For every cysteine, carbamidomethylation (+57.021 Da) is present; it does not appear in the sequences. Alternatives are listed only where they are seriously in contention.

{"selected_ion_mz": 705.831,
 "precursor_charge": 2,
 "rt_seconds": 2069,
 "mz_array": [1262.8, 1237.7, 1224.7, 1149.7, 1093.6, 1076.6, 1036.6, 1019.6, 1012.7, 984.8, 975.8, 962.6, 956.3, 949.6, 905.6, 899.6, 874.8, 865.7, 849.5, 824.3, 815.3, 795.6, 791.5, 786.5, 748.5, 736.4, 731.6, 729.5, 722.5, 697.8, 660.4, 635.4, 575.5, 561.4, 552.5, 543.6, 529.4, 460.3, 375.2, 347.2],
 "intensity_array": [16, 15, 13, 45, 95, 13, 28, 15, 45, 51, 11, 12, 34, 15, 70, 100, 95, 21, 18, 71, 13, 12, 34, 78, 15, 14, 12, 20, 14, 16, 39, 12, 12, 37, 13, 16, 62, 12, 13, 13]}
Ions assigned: 347.2 y3 +ATR, 460.3 y4 +I, 561.4 y5 +T, 660.4 y6 +V, 791.5 y7 +M, 905.6 y8 +N, 1036.6 y9 +M, 1093.6 y10 +G, 1224.7 y11 +M, 375.2 b4, 1019.6 y9-NH3, 1076.6 y10-NH3
Match: DAMGMNMVTIATR
Estimated probability: 99%
Mods: none | Elemental formula: C56H99N17O19S3 | Bonds covered: 9 of 12 | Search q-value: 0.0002 | Precursor neutral mass: 1409.647 Da | Residues the ladder does not order: D1-A2, A11-R13

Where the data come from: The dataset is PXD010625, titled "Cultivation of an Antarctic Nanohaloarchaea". Peptides were produced with trypsin as the protease. Instrument for these spectra: Orbitrap Fusion Lumos. MS2 resolution: low (0.5 m/z tolerance).